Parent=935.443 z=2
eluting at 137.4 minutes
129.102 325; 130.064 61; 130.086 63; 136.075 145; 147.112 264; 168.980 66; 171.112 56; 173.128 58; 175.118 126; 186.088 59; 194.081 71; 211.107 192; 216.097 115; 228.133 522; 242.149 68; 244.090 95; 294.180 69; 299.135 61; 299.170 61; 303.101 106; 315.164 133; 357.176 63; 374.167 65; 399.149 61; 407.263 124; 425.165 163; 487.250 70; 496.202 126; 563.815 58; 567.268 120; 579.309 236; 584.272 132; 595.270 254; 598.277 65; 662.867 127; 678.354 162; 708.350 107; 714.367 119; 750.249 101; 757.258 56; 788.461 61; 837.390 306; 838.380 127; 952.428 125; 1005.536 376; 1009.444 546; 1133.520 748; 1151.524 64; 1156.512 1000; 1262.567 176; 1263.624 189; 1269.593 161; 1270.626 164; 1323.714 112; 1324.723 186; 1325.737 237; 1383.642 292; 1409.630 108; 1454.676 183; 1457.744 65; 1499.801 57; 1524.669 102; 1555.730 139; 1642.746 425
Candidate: VQSTANIFGDEEGDLFK
Conf.: high
Chemical formula: C82H124N20O30 | Monoisotopic mass: 1868.8792 Da | Explained intensity: 54% | Cleavages seen: 14 of 16 | Residues the ladder does not order: V1-Q2, G13-D14
Assignments: y1 at 147.112, y2 at 294.180, y3 at 407.263, y5 at 579.309, y6 at 708.350, y7 at 837.390, y8 at 952.428, y9 at 1009.444, y10 at 1156.512, y11 at 1269.593, y12 at 1383.642, y13 at 1454.676, y14 at 1555.730, y15 at 1642.746, b2 at 228.133, b3 at 315.164, b5 at 487.250, b7 at 714.367, y1-H2O at 129.102, y1-NH3 at 130.086, b2-NH3 at 211.107, b6-NH3 at 584.272, int(AN) at 186.088, int(QS) at 216.097, int(ANI) at 299.170, int(STAN) at 374.167
Probably co-isolated: ALYDFEPENDGELGFR/2 at m/z 936.43, with y1 at 175.118, y6 at 678.354, y10 at 1133.520, y11 at 1262.567, y12 at 1409.630

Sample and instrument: Organisms in this study: Macaca mulatta and Rattus norvegicus. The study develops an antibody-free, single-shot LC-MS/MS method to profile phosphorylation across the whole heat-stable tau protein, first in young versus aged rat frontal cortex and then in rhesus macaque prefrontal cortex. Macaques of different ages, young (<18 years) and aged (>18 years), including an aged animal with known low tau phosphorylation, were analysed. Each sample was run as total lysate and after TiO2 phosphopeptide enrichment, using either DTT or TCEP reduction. Sample conditions: material: dorsolateral prefrontal cortex; time: 25.3 years of age; age group: aged; extract: heat-stable fraction, total lysate (unenriched). The protein sample was treated with trypsin for digestion. The mass spectrometer was Q Exactive.